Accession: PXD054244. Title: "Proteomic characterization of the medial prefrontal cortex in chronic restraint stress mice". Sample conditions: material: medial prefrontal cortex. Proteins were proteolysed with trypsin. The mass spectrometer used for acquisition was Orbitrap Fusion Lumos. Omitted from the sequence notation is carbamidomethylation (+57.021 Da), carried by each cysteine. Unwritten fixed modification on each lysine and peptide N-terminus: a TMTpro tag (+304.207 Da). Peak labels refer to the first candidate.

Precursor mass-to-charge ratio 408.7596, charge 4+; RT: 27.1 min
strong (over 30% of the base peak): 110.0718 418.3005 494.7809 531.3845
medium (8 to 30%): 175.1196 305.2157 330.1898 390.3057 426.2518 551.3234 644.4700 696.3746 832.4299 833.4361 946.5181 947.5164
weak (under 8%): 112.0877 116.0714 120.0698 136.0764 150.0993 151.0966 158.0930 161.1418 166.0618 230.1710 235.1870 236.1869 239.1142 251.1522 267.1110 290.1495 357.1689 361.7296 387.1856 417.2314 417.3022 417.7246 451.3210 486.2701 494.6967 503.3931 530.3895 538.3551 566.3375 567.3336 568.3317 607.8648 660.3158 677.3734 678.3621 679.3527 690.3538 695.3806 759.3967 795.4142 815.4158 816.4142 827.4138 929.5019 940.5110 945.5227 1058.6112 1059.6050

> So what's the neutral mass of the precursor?
1631.009 Da, found by subtracting 1.00728 from the m/z and multiplying the difference by 4.

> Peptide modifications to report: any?
No, nothing to report.

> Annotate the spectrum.
y1 = 175.1196 | y2 = 290.1495 | y3^2+ = 361.7296 | y4^2+ = 426.2518 | y5^2+ = 494.7809 | y5^3+ = 330.1898 | y6^2+ = 551.3234 | y7^2+ = 607.8648 | b1 = 418.3005 | b2 = 531.3845 | b3 = 644.4700 | y1-NH3 = 158.0930 | y5-NH3^2+ = 486.2701 | a1 = 390.3057 | a2 = 503.3931 | int HE-CO = 239.1142 | int LH = 251.1522 | int HE = 267.1110 | imm(H) = 110.0718 | imm(R-NH3) = 112.0877 | intact tag = 305.2157

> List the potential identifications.
LLLHEKDR (99%)

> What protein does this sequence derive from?
Seizure 6-like protein (Sez6l, Q6P1D5), residues 438 to 445.